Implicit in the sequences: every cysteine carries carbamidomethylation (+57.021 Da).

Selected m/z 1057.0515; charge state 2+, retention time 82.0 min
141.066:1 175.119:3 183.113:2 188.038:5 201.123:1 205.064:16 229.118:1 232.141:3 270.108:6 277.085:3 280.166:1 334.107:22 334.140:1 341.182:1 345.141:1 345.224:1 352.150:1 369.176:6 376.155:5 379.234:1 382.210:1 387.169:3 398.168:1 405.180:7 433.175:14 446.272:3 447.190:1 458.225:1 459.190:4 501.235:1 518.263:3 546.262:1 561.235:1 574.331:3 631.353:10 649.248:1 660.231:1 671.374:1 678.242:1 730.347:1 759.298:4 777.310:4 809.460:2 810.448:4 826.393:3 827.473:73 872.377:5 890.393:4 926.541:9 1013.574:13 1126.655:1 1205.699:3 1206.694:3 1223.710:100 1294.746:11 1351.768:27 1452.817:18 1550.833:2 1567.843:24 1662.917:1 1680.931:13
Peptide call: GM[Oxidation]EVIDTGAPLSVPVGGATLGR, probability 0.99
Elemental formula: C90H153N25O31S; Matched intensity: 92%; Backbone bonds with an ion: 18 of 21; Protein match: ATP synthase subunit beta, chloroplastic (atpB, A0A1D8DBZ8); Taxon: Cajanus cajan
Explained peaks: 141.066 b2-CH4SO, 175.119 y1, 183.113 internal LS-H2O, 201.123 internal LS, 205.064 b2, 229.118 internal EV, 232.141 y2, 270.108 b3-CH4SO, 277.085 internal M[Oxidation]E, 334.107 b3, 345.141 internal DTGA, 345.224 y3, 369.176 b4-CH4SO, 376.155 internal M[Oxidation]EV, 382.210 internal PVGGA, 405.180 a4, 433.175 b4, 446.272 y4, 518.263 a5, 546.262 b5, 574.331 y6, 631.353 y7, 809.460 y9-H2O, 810.448 y9-NH3, 826.393 b9-CH4SO, 827.473 y9, 872.377 b9-H2O, 890.393 b9, 926.541 y10, 1013.574 y11, 1126.655 y12, 1205.699 y13-H2O, 1206.694 y13-NH3, 1223.710 y13, 1294.746 y14, 1351.768 y15, 1452.817 y16, 1567.843 y17, 1662.917 y18-H2O, 1680.931 y18

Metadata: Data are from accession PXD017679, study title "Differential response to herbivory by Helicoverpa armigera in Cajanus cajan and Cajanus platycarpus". Sample source (organism): Cajanus cajan. Digestion enzyme: trypsin. Data were collected on Q Exactive HF.